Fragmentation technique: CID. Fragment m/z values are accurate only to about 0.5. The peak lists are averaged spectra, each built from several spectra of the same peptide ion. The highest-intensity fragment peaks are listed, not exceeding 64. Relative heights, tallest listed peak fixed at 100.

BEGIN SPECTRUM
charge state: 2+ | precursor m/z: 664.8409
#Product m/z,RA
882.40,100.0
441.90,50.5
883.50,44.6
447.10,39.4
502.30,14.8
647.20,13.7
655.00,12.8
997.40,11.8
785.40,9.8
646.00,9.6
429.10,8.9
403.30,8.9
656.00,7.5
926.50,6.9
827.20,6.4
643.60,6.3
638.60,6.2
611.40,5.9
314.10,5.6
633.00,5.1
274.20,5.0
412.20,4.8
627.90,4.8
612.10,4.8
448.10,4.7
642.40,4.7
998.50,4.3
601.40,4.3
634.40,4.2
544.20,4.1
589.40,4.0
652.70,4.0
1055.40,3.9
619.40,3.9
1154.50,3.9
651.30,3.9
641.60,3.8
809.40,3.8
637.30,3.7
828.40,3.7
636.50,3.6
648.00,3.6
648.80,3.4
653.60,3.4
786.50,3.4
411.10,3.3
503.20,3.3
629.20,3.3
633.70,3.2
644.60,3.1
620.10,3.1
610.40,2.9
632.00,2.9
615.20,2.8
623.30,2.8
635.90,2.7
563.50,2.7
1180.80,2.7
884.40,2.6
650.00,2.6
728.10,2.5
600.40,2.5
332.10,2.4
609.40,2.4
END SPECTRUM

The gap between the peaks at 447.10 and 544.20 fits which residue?
Observed difference: 97.10. Matching residue: proline (P). Residue mass: 97.05.

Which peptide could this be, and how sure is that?
FWIPGEPNNVR, probability 0.95

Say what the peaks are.
y8 882.40
y8^2+ 441.90
y8 iso1 883.50
b3 447.10
y4 502.30
y7 785.40
b3-H2O 429.10
y2 274.20
b3 iso1 448.10
b5 601.40
b4 544.20
b9 1055.40
b10 1154.50
b7-H2O 809.40
y7 iso1 786.50
y4 iso1 503.20

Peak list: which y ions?
y2, y4, y7 and y8.

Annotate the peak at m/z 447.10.
m/z 447.10 is due to b3, that is, the first 3 residues (FWI), charge 1+.

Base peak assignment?
Peak at m/z 882.40, assigned y8: the last 8 residues (PGEPNNVR), charge 1+.

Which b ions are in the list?
b3, b4, b5, b9 and b10.